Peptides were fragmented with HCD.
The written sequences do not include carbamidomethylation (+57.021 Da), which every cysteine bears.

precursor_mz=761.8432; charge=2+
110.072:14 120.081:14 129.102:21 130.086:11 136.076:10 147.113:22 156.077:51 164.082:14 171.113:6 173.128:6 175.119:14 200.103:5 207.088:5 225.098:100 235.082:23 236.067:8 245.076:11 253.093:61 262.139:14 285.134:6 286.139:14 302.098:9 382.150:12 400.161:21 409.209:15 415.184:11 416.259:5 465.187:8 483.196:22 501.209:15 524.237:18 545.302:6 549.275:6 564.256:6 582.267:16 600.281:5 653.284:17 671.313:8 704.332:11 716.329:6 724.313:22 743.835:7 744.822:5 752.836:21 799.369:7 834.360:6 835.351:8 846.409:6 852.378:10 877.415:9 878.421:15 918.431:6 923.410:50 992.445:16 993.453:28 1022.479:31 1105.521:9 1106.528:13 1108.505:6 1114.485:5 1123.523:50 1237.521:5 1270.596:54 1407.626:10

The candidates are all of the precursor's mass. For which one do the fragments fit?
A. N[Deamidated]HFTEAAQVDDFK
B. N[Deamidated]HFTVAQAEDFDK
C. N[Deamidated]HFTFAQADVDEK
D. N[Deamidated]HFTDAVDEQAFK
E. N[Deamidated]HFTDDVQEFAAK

The answer is N[Deamidated]HFTVAQAEDFDK, option B. Looking at matched b and y ions, we get 12 for A, 19 for B, 9 for C, 9 for D and 10 for E.

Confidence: 99%
Identified fragments: 110.072: immonium H, 120.081: immonium F, 129.102: y1-H2O, 130.086: y1-NH3, 147.113: y1, 171.113: internal VA, 200.103: internal AQ, 225.098: a2, 235.082: b2-H2O, 236.067: b2-NH3, 245.076: internal ED, 253.093: b2, 262.139: y2, 285.134: internal HF, 382.150: b3-H2O, 400.161: b3, 409.209: y3, 483.196: b4-H2O, 501.209: b4, 524.237: y4, 582.267: b5-H2O, 600.281: b5, 653.284: y5, 671.313: b6, 704.332: y12 2+, 724.313: y6, 752.836: p-H2O 2+, 799.369: b7, 834.360: y7-H2O, 835.351: y7-NH3, 852.378: y7, 923.410: y8, 1022.479: y9, 1105.521: y10-H2O, 1114.485: b10, 1123.523: y10, 1270.596: y11